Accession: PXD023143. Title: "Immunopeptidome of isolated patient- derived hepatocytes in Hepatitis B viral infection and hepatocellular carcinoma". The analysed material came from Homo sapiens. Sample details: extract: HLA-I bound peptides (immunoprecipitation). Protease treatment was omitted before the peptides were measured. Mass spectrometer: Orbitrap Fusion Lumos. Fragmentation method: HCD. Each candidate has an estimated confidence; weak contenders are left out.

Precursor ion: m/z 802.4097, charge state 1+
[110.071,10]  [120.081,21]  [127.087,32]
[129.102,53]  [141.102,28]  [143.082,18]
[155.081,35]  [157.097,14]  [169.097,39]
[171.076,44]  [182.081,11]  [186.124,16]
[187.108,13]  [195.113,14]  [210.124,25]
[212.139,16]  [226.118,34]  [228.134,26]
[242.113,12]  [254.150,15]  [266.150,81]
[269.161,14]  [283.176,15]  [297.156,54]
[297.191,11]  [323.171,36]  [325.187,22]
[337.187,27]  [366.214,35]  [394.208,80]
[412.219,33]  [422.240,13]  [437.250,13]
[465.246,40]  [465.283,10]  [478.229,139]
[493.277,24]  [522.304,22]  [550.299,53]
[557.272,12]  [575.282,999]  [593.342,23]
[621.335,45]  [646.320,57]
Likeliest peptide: GVAPPAGAY
Est. probability: 0.99
Next best: none
Molecular formula: C37H55N9O11; Theoretical neutral mass: 801.4021 Da; Error: +0.4 ppm; Matched intensity: 82%; Species: Homo sapiens
Fragment ions:
182.081	y1
478.229	y5
575.282	y6
646.320	y7
157.097	b2
228.134	b3
325.187	b4
422.240	b5
493.277	b6
550.299	b7
621.335	b8
129.102	a2
297.191	a4
465.283	a6
522.304	a7
593.342	a8
141.102	internal-AP-CO
169.097	internal-AP
195.113	internal-PP
226.118	internal-PAG
266.150	internal-APP
297.156	internal-PAGA
323.171	internal-PPAG
337.187	internal-APPA
394.208	internal-PPAGA